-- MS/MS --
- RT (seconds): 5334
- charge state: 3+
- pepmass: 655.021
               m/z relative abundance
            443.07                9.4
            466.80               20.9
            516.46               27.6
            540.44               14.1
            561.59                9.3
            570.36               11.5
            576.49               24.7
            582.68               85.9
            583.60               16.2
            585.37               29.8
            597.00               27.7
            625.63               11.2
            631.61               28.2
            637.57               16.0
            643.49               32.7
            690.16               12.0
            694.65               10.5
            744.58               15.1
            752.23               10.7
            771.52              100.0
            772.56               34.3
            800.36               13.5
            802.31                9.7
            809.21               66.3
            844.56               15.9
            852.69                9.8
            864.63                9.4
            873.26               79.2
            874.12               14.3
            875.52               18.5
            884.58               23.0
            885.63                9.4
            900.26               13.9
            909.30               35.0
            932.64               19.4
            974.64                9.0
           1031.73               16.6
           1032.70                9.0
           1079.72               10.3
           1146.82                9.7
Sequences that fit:
#1 AFKNDKIDFIWSHTLK | 99%
PTMs: none | Chemical formula: C93H139N23O24 | Intensity explained: 80% | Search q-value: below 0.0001 | Protein's organism: Staphylococcus aureus | Observed mass: 1962.041 Da
Annotated peaks: 771.52 = y6, 582.68 = y14+++, 873.26 = y14++, 809.21 = y13++, 909.30 = b15++, 772.56 = y6 M+1, 585.37 = y5, 631.61 = y15+++, 597.00 = b10++, 516.46 = y8++, 576.49 = b5 or y14-H2O+++, 884.58 = y7, 466.80 = b8++, 932.64 = b8, 1031.73 = y8, 540.44 = b9++, 900.26 = b15-H2O++, 690.16 = b11++, 752.23 = y12++, 694.65 = y11++, 1079.72 = b9, 852.69 = b14++, 1146.82 = y9, 802.31 = b13++, 885.63 = y7 M+1, 443.07 = y7++, 1032.70 = y8 M+1

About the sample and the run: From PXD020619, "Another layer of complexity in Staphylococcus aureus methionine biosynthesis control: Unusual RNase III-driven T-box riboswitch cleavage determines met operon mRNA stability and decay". Taxon: Staphylococcus aureus subsp. aureus str. Newman. Proteins were digested with trypsin. Fragmented by CID. Fragment masses are of low resolution, good to about 0.5 m/z.